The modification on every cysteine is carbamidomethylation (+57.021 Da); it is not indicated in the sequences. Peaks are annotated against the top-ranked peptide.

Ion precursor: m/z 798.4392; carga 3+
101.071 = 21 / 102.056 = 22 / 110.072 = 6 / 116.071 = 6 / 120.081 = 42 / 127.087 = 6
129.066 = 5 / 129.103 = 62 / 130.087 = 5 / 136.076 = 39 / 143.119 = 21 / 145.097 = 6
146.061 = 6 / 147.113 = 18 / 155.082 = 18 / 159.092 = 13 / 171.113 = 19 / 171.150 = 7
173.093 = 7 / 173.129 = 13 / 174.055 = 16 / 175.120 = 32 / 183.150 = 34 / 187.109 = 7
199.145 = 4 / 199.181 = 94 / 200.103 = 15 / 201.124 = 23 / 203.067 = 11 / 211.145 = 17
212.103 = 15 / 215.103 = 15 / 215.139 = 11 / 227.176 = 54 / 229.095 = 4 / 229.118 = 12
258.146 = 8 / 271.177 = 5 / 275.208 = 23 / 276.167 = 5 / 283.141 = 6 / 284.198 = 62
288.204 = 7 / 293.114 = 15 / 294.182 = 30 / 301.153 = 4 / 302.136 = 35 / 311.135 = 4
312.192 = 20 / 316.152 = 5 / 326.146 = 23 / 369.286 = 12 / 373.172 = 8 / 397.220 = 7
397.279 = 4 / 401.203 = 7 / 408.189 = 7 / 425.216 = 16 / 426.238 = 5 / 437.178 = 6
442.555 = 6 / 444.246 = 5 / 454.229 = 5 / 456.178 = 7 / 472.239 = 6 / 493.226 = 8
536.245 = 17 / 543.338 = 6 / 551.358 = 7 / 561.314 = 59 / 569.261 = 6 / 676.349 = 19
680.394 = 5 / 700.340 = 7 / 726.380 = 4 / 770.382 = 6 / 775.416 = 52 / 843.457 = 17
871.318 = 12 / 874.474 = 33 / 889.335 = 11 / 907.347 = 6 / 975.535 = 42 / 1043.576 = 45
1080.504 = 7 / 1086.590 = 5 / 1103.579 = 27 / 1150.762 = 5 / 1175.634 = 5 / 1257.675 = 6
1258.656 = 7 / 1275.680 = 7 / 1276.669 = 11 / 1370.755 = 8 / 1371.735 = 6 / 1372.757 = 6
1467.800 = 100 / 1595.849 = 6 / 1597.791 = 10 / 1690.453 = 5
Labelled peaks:
ion	m/z
y(1)	147.113
y(2)	275.208
y(4)	551.358
y(5)	680.394
y(6)	843.457
y(8)	1043.576
y(12)	1370.755
y(13)	1467.800
b(2)	227.176
b(3)	284.198
b(4)	397.279
y(1)-H2O	129.103
y(1)-NH3	130.087
a(2)	199.181
a(4)	369.286
internal PGG	212.103
internal GGN	229.095
internal GLS	258.146
internal NVS-H2O	283.141
internal NVS	301.153
internal SDV	302.136
internal LSD	316.152
internal PGGN	326.146
internal GLSD	373.172
internal SDVV	401.203
internal PGGNV	425.216
internal YEY	456.178
internal LYEY	569.261
Imm-E	102.056
Imm-Y	136.076
Top hit: ILGLSDVVEPGGNVSLYEYIKK 0.99
Chemical formula: C110H177N25O34
Calculated monoisotopic mass: 2392.2890 Da
Error: +2.8 ppm
Bonds covered: 11 of 21
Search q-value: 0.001
Protein match: PpiC domain-containing protein (HMPREF9195_00652, A0AA87NS34)
Measured neutral mass: 2392.296 Da
Order not shown by the fragments: S5-E9, G11-V14, S15-L16, Y19-I20

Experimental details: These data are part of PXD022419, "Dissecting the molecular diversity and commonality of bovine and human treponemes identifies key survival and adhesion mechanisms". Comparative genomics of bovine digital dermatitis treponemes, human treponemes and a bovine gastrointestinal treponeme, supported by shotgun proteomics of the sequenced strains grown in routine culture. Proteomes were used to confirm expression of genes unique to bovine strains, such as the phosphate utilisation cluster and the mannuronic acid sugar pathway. Digestion: trypsin. Recorded on Q Exactive.